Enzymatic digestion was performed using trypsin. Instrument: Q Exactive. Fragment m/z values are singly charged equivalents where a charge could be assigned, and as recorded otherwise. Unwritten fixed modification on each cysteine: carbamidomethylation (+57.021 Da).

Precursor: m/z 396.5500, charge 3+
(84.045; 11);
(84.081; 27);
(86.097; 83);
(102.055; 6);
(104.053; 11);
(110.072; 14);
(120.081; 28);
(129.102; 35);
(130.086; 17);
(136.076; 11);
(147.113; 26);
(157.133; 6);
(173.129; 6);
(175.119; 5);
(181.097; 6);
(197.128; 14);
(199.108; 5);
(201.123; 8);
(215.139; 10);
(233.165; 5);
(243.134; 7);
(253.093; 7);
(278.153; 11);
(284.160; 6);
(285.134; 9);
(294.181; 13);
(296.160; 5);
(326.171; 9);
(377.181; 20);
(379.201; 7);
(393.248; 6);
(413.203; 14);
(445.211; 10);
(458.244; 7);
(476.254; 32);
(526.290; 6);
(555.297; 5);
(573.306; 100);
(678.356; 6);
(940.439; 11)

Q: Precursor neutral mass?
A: Using (m/z − 1.00728) × 3, the mass is 1186.628 Da.

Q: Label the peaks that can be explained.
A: 84.045 Imm-E-H2O, 84.081 Imm-K-NH3, 86.097 Imm-L/I, 102.055 a1, 104.053 Imm-M, 129.102 y1-H2O, 130.086 y1-NH3, 147.113 y1, 173.129 int. SL-CO, 181.097 y3-H2O++, 199.108 int. PT, 201.123 int. SL, 215.139 a2, 243.134 b2, 278.153 y2, 296.160 int. PPT, 326.171 b3-H2O, 379.201 y3, 413.203 b4-H2O, 458.244 y4-H2O, 476.254 y4, 526.290 b5-H2O, 555.297 y5-H2O, 573.306 y5

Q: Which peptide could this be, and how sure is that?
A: EITSLAPPTMK
Probability correct: 0.99